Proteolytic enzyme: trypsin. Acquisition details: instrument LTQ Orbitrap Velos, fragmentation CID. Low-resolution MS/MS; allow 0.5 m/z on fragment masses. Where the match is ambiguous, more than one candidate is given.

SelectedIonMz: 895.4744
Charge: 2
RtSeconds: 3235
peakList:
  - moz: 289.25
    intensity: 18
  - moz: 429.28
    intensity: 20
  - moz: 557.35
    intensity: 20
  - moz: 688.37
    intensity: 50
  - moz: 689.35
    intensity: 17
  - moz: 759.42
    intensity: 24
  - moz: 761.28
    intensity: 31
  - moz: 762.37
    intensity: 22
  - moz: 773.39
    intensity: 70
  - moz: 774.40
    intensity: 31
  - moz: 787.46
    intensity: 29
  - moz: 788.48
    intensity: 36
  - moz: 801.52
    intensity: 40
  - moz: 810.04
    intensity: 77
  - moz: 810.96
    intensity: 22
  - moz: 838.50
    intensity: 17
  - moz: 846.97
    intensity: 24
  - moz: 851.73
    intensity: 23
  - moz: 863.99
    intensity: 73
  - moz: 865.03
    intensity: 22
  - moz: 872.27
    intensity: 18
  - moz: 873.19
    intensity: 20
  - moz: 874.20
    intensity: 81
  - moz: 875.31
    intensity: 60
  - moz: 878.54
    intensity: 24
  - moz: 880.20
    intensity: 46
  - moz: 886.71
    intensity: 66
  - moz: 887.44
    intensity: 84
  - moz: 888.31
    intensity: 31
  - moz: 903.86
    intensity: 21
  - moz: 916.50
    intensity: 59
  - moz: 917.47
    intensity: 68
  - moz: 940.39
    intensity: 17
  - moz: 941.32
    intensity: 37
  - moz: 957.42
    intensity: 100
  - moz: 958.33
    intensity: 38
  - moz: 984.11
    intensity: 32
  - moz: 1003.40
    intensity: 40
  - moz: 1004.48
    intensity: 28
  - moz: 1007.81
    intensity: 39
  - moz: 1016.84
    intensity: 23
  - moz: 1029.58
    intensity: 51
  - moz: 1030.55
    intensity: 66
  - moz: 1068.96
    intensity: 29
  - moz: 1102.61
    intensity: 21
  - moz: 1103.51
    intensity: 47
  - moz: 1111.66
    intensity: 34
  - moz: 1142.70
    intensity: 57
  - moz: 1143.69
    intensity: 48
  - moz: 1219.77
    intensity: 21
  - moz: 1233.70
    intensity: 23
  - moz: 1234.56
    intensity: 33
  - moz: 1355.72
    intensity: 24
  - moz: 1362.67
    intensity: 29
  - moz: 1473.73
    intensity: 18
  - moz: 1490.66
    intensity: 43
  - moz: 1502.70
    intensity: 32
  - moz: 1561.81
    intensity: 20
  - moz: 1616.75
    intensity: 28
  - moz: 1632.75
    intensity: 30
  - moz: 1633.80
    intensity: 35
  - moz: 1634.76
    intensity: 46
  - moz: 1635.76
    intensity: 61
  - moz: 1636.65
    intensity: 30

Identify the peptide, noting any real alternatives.
(tmt)-AQQMVEILTEENR
How sure: 0.99
Other candidates: n/a

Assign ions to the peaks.
- 289.25: y2
- 429.28: b2
- 557.35: b3
- 688.37: b4
- 689.35: b4+i
- 759.42: a5
- 761.28: y6
- 787.46: b5
- 886.71: p-H2O(2+)
- 887.44: p-NH3(2+)
- 916.50: b6
- 1003.40: y8
- 1004.48: y8+i
- 1029.58: b7
- 1102.61: y9
- 1142.70: b8
- 1143.69: b8+i
- 1233.70: y10
- 1355.72: b10-NH3

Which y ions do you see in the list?
y2, y6, y8, y9 and y10.

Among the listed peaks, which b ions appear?
b2, b3, b4, b5, b6, b7 and b8.

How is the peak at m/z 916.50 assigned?
The ion at m/z 916.50 is b6, corresponding to the first 6 residues (AQQMVE), charge 1+.

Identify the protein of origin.
Angiomotin-like protein 1 (Amotl1, Q9D4H4), residues 452 to 464.